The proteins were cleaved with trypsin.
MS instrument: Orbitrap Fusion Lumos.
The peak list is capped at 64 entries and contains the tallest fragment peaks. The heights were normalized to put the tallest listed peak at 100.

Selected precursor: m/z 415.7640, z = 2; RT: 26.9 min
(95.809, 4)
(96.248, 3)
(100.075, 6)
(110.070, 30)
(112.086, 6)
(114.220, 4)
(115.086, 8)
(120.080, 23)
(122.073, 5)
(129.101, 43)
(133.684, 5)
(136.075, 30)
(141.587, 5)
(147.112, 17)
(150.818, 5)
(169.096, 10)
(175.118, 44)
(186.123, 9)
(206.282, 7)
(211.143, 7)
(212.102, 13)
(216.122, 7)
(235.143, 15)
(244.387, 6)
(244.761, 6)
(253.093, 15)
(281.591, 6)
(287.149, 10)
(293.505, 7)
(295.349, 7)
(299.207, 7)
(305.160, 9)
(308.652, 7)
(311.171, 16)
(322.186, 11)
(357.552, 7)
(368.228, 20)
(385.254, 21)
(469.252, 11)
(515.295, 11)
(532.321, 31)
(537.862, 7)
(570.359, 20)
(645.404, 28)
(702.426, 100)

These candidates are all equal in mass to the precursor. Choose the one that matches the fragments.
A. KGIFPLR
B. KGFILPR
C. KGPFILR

A. Per candidate, the matched b and y ions number 7 for A, 5 for B and 4 for C.

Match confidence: 99%
Peak annotations:
175.118  y1
385.254  y3
532.321  y4
645.404  y5
702.426  y6
186.123  b2
299.207  b3
368.228  y3-NH3
515.295  y4-NH3
169.096  b2-NH3
211.143  internal PL
112.086  imm(R-NH3)
120.080  imm(F)